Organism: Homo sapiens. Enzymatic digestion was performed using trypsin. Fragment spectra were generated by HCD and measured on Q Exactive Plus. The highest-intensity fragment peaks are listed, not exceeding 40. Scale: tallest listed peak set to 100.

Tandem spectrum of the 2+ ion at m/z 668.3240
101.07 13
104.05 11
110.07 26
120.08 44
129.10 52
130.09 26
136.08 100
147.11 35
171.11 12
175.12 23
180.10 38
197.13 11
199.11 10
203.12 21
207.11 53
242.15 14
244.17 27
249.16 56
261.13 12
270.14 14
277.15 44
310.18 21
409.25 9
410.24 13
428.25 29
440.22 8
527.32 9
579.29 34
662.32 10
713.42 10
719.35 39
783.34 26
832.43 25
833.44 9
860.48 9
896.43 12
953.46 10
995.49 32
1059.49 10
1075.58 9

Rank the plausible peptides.
#1 LYYLGM[Oxidation]PYGSR - 99%

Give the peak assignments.
- immonium Y, 136.08
- a2, 249.16
- b2, 277.15
- y7-CH4SO, 719.35
- y5, 579.29
- y9-CH4SO, 995.49
- y7, 783.34
- y8-CH4SO, 832.43
- y1, 175.12
- y8, 896.43
- immonium M, 104.05
- y9, 1059.49
- y6-CH4SO, 662.32
- b3, 440.22
Probable second peptide in the scan: IM[Oxidation]NTFSVVPSPK, charge 2, m/z 668.35; its peaks: y1 147.11, y2 244.17, b2 261.13, y4 428.25, y5 527.32, y7 713.42, y8 860.48, y10 1075.58